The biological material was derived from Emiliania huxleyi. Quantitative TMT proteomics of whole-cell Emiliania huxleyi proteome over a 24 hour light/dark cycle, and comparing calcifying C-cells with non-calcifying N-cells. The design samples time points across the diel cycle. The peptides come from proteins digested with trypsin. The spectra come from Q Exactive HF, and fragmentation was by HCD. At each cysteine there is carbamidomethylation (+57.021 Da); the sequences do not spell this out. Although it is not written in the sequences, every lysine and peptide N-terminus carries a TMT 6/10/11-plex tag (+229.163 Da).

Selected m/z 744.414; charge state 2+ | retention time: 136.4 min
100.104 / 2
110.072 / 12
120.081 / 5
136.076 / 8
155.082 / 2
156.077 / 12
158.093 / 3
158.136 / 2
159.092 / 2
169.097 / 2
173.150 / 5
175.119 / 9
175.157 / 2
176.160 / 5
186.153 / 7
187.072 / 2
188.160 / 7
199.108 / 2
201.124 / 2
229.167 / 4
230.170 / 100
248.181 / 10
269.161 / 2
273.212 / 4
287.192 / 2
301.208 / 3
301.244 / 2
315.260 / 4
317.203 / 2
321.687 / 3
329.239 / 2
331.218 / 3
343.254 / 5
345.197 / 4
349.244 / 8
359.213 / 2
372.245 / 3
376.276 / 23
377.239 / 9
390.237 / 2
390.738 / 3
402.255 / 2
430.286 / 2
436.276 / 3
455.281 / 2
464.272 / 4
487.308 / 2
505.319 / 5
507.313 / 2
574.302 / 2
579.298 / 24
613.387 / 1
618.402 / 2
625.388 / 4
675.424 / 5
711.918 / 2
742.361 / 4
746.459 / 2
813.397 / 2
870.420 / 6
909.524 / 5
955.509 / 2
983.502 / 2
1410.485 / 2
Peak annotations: Imm-F = 120.081 | Imm-Y = 136.076 | whole tag = 230.170 | a1 = 349.244 | y1 = 376.276 | b1 = 377.239 | a2 = 436.276 | b2 = 464.272 | y2-H2O = 487.308 | y2 = 505.319 | b3 = 579.298 | y3 = 618.402 | y4 = 675.424 | b4 = 742.361 | y5 = 746.459 | b5 = 813.397 | b6 = 870.420 | y6 = 909.524 | a7 = 955.509 | b7 = 983.502
Peptide call: FSDYAGLEK (near certain)
Calculated mass: 1486.8073 Da
Cleavages seen: 8 of 8
Order not shown by the fragments: none